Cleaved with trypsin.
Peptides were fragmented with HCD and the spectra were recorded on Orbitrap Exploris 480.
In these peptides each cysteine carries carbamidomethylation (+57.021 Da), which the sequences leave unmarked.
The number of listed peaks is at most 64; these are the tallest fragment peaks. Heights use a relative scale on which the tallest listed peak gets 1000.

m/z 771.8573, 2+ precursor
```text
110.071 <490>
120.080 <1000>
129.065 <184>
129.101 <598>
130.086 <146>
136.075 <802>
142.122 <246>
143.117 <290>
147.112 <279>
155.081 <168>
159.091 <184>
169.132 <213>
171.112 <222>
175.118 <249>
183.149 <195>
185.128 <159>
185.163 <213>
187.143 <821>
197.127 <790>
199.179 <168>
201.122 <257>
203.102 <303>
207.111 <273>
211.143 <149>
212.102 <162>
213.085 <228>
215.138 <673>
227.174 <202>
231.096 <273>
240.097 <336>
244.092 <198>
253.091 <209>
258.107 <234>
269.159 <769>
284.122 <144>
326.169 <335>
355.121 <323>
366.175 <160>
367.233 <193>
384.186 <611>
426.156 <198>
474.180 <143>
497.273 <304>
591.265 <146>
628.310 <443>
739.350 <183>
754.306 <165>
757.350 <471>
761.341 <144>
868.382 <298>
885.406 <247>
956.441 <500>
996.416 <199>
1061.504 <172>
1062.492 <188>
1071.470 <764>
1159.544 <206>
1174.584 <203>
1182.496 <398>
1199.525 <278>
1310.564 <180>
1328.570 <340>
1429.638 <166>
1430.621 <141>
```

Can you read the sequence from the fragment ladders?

Taking the precursor at m/z 771.8573 with its charge of 2+, we get a neutral mass of 1541.700 Da.

For the y series, read from the C-terminus and start from water plus a proton (19.018):
y2 269.159: +250.141 = a gap (could be H + L/I, in either order)
y3 384.186: +115.027 = D
y4 497.273: +113.087 = L/I
y5 628.310: +131.037 = M
y6 757.350: +129.040 = E
y7 885.406: +128.056 = Q
y8 956.441: +71.035 = A
y9 1071.470: +115.029 = D
y10 1199.525: +128.055 = Q
y11 1328.570: +129.045 = E
Spacing between the final y ion and MH+: 214.14 = a gap (could be L/I + T, in either order)

Reading, N- to C-terminus: <gap 214.14>EQDAQEMLD<gap 250.141> (unresolved stretches are given as masses). Each L may be isoleucine.

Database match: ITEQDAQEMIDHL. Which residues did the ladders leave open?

214.14 Da is IT, whose residues add up to 214.132.
250.141 Da is HL, whose residues add up to 250.143.
Whole peptide: calculated 1541.703 Da, measured 1541.700.

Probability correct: 99%
Fragment assignments: 187.143 (a2), 197.127 (b2-H2O), 269.159 (y2), 1071.470 (y9), 215.138 (b2), 384.186 (y3), 956.441 (y8), 110.071 (imm. H), 757.350 (y6), 628.310 (y5), 1182.496 (y10-NH3), 1328.570 (y11), 240.097 (internal EQ-H2O), 326.169 (b3-H2O), 497.273 (y4), 203.102 (internal TE-CO), 868.382 (y7-NH3), 1199.525 (y10), 231.096 (internal TE), 885.406 (y7), 258.107 (internal EQ), 213.085 (internal TE-H2O), 253.091 (internal DH), 244.092 (internal QD), 1310.564 (y11-H2O), 366.175 (y3-H2O), 591.265 (y10-H2O++), 474.180 (internal TEQD)